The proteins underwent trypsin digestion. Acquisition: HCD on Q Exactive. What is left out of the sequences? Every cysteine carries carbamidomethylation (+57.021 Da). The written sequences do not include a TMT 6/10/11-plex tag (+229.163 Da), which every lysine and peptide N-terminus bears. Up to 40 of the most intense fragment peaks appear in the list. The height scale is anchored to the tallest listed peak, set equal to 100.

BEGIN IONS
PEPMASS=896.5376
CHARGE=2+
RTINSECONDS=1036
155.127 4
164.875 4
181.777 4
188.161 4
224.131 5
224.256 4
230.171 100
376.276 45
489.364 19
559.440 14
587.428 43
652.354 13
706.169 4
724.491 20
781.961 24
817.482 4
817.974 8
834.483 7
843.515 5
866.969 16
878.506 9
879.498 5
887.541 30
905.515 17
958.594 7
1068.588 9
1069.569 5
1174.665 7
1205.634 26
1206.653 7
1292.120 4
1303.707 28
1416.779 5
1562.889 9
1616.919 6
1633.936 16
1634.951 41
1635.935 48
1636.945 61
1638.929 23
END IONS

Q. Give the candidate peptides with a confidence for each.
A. KHYASEEIK
Reliability: very high, 99%
Close rivals: none close

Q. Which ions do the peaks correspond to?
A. 230.171 = whole tag; 376.276 = y1; 489.364 = y2; 559.440 = a1; 587.428 = b1; 652.354 = b7++; 724.491 = b2; 834.483 = y5; 887.541 = b3; 905.515 = y6; 958.594 = b4; 1068.588 = y7; 1174.665 = b6; 1205.634 = y8; 1303.707 = b7; 1416.779 = b8